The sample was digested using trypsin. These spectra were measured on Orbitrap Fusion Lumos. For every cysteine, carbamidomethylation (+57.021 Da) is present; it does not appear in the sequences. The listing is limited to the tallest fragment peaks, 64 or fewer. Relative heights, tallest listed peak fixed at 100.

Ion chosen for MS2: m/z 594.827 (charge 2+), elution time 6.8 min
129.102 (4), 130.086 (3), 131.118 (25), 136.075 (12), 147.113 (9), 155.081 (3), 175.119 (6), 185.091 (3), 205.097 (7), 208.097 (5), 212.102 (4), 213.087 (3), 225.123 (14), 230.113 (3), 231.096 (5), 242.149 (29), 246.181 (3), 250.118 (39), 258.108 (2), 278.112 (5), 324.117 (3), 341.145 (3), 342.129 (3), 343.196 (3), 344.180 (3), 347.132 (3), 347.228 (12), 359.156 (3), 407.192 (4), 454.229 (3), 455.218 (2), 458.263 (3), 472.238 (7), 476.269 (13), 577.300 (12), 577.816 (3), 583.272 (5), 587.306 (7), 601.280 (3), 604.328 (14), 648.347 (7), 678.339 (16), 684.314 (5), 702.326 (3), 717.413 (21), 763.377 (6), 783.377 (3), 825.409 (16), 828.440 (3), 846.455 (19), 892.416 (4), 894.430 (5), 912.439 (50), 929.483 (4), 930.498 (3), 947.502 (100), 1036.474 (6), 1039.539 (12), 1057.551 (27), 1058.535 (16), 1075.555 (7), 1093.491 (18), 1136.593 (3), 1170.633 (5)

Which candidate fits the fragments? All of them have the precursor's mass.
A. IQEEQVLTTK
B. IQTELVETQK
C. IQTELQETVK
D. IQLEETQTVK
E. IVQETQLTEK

Answer C: IQTELQETVK.

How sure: 0.99
Identified fragments:
947.502,y8
242.149,b2
1057.551,y9-H2O
717.413,y6
846.455,y7
1058.535,y9-NH3
225.123,b2-NH3
604.328,y5
476.269,y4
347.228,y3
147.113,y1
587.306,y5-NH3
1075.555,y9
472.238,b4
231.096,TE internal
212.102,QT-H2O internal
929.483,y8-H2O
129.102,y1-H2O
828.440,y7-H2O
341.145,QTE-H2O internal
343.196,b3
130.086,y1-NH3
213.087,TE-H2O internal
454.229,b4-H2O
359.156,QTE internal
230.113,QT internal
344.180,TEL internal
458.263,y4-H2O
246.181,y2
258.108,QE internal